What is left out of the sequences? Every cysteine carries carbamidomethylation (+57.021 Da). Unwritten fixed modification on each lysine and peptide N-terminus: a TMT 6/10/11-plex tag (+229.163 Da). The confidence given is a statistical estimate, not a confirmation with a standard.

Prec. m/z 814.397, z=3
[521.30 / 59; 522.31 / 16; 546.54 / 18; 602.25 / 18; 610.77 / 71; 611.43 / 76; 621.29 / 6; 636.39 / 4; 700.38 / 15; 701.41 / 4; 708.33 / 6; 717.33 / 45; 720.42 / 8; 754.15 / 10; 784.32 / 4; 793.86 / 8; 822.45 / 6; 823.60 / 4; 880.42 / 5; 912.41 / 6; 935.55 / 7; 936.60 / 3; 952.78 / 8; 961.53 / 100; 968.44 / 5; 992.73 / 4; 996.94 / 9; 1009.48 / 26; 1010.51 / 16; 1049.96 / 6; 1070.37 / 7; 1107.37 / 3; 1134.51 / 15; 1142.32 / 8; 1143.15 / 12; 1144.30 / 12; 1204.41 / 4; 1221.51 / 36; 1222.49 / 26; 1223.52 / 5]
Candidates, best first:
  NYNVCEPDERISVDAFQR - high
Calculated mass: 2440.1644 Da
Explained intensity: 59%
Cleavages seen: 14 of 17
Organism: Saccharomyces cerevisiae
Measured neutral mass: 2440.169 Da
Identified fragments: 521.30 (y4), 522.31 (y4 M+1), 546.54 (y9++), 610.77 (y10++), 621.29 (b3), 636.39 (y5), 700.38 (y17+++), 717.33 (y12++), 720.42 (b4), 754.15 (b10++), 822.45 (y7), 823.60 (y7 M+1), 880.42 (b5), 935.55 (y8), 936.60 (y8 M+1), 968.44 (y16++), 996.94 (b15++), 1009.48 (b6), 1010.51 (b6 M+1), 1049.96 (y17++), 1134.51 (b17++), 1221.51 (b8), 1222.49 (b8 M+1)

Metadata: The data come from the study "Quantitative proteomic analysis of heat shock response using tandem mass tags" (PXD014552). Organism: Saccharomyces cerevisiae. Reduction (TCEP), alkylation (iodoacetamide), chloroform-methanol cleanup, trypsin digestion, Sep-Pak desalting, TMT 2-plex labelling, basic-pH C18 fractionation into super-fractions, nano-LC C18 on Orbitrap Fusion/Lumos with CID MS2 ion trap and SPS-HCD MS3 (multinotch). MS2 resolution: low (0.5 m/z tolerance).